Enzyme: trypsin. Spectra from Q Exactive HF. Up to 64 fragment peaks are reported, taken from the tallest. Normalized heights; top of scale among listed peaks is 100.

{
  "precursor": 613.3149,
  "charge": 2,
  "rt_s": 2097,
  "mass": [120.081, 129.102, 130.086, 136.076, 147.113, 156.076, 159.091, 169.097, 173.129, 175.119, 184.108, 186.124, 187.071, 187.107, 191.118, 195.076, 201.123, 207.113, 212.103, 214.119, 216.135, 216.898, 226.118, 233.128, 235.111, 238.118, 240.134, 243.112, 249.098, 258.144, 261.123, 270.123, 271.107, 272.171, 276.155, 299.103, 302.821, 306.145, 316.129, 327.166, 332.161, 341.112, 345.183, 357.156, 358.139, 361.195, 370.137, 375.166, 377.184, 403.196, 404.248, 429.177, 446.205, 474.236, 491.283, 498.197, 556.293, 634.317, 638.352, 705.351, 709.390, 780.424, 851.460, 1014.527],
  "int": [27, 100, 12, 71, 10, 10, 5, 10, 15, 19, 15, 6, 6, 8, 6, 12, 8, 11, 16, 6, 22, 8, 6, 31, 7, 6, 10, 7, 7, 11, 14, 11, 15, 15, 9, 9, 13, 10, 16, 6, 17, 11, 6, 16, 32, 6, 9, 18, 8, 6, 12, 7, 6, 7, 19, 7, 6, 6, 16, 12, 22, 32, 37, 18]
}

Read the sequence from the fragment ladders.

With m/z 613.3149 and charge 2+, the precursor has a neutral mass of 1224.615 Da.

With water plus a proton (19.018) as the starting point, the y ladder from the C-terminus reads:
y1 147.113: +128.095 = K
y2 276.155: +129.042 = E
y3 404.248: +128.093 = K
y4 491.283: +87.035 = S
y5 638.352: +147.069 = F
y6 709.390: +71.038 = A
y7 780.424: +71.034 = A
y8 851.460: +71.036 = A
y9 1014.527: +163.067 = Y
Beyond the last y ion, up to the whole peptide (MH+): 211.10 = possibly N + P

In the b series, reading runs from the N-terminus and begins at a proton (1.007):
b2 212.103: +211.096 = possibly N + P
b3 375.166: +163.063 = Y
b4 446.205: +71.039 = A

Partial sequence: (211.096 Da)YAAAFSKEK.

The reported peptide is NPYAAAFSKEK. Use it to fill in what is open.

Gap 211.096 -> NP (211.096)
Calculated mass 1224.614 Da; observed 1224.615 Da.

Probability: 99%
Annotation: 120.081 = imm. F, 129.102 = y1-H2O, 130.086 = y1-NH3, 136.076 = imm. Y, 147.113 = y1, 184.108 = a2, 195.076 = b2-NH3, 212.103 = b2, 214.119 = internal-AAA, 216.135 = internal-SK, 233.128 = internal-PY-CO, 258.144 = y2-H2O, 261.123 = internal-PY, 276.155 = y2, 306.145 = internal-YAA, 332.161 = internal-PYA, 357.156 = b3-H2O, 358.139 = b3-NH3, 375.166 = b3, 377.184 = internal-YAAA, 403.196 = internal-PYAA, 404.248 = y3, 429.177 = b4-NH3, 446.205 = b4, 474.236 = internal-PYAAA, 491.283 = y4, 556.293 = y10++, 638.352 = y5, 709.390 = y6, 780.424 = y7, 851.460 = y8, 1014.527 = y9